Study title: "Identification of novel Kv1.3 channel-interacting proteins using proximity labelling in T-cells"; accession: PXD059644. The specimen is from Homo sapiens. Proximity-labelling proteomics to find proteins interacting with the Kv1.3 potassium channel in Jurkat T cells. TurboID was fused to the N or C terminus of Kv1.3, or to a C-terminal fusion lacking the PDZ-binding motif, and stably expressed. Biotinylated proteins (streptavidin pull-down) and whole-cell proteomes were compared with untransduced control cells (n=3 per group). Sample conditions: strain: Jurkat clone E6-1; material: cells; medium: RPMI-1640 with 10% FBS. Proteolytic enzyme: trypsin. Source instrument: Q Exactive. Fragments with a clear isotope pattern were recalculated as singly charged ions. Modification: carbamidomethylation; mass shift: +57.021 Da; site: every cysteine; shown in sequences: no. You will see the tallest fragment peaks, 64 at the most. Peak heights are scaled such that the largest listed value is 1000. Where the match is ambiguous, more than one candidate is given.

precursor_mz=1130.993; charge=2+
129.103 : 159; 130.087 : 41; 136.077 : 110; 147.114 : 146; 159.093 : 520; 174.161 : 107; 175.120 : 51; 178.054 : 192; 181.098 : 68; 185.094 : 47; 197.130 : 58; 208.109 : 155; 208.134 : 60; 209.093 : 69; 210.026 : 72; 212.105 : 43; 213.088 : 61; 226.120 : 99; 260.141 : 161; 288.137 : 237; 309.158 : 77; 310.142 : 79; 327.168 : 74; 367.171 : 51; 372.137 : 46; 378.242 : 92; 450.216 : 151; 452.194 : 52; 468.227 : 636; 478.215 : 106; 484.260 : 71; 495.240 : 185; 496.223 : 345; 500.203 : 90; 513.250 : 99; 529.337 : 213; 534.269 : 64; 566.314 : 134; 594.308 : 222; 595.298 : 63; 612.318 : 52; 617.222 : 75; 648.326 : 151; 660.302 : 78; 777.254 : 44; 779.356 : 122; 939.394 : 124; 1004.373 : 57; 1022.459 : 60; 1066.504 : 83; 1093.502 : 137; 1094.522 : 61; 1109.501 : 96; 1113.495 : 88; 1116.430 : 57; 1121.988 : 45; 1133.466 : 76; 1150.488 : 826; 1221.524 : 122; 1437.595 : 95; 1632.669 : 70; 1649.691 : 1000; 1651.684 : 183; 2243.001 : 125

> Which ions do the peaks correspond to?
y1 (147.114), y4 (534.269), y5 (648.326), y6 (779.356), y7 (939.394), y9 (1150.488), y10 (1221.524), y12 (1437.595), y14 (1649.691), b2 (226.120), b3 (327.168), b4 (513.250), b5 (612.318), y1-H2O (129.103), y1-NH3 (130.087), y9-NH3 (1133.466), y14-NH3 (1632.669), b2-H2O (208.109), b2-NH3 (209.093), b3-H2O (309.158), b3-NH3 (310.142), b4-H2O (495.240), b4-NH3 (496.223), b5-H2O (594.308), b5-NH3 (595.298), b9-H2O (1022.459), b10-H2O (1093.502), p-H2O 2+ (1121.988), int. PD-CO (185.094), int. VP (197.130), int. PN (212.105), int. PD (213.088), int. TW-CO (260.141), int. TW (288.137), int. PNC (372.137), int. PTWV (484.260), int. PDSEA (500.203), int. PNCMN (617.222), int. PNCMNC (777.254), immonium W (159.093)

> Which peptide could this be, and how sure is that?
QPTWVPDSEAPNCMNCQVK (firm)

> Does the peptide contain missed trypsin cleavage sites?
It has none.